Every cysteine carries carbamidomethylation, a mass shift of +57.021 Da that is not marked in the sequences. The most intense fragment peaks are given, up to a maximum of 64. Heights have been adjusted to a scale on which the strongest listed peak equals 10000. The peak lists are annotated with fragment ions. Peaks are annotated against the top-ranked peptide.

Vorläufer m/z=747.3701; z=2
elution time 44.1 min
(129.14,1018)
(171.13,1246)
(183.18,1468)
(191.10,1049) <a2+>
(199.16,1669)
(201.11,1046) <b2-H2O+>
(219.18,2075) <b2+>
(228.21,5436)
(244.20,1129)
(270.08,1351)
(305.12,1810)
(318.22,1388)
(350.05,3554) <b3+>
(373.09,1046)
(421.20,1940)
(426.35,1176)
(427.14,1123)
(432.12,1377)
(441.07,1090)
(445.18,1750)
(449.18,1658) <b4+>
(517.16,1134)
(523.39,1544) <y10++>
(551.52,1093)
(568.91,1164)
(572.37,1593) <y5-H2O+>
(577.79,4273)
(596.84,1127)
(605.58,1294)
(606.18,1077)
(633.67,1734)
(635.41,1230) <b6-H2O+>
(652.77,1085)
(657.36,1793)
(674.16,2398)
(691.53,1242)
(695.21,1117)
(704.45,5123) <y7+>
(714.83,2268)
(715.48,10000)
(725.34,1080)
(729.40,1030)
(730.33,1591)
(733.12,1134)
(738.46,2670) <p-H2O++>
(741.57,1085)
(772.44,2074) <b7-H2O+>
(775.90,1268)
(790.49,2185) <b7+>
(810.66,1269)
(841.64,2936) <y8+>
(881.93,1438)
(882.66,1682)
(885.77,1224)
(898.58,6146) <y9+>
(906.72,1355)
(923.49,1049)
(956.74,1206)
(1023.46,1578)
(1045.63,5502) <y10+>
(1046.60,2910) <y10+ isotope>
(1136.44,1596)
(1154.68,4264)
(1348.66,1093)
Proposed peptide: AFMVFGHGGNTVTR
How sure: probable
Runners-up: none close
PTMs: none | Chemical formula: C66H100N20O18S | Error: +0.8 ppm | Cleavages seen: 6 of 13 | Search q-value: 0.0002 | Precursor neutral mass: 1492.726 Da | Order taken from the database: A1-F2, G8-R14

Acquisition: Species: Methylorubrum extorquens PA1. Sample conditions: strain: PA1; material: bacterial cells. Cleaved with trypsin. Mass spectrometer: Orbitrap Fusion. Fragmentation method: HCD. Low-resolution MS/MS; allow 0.5 m/z on fragment masses.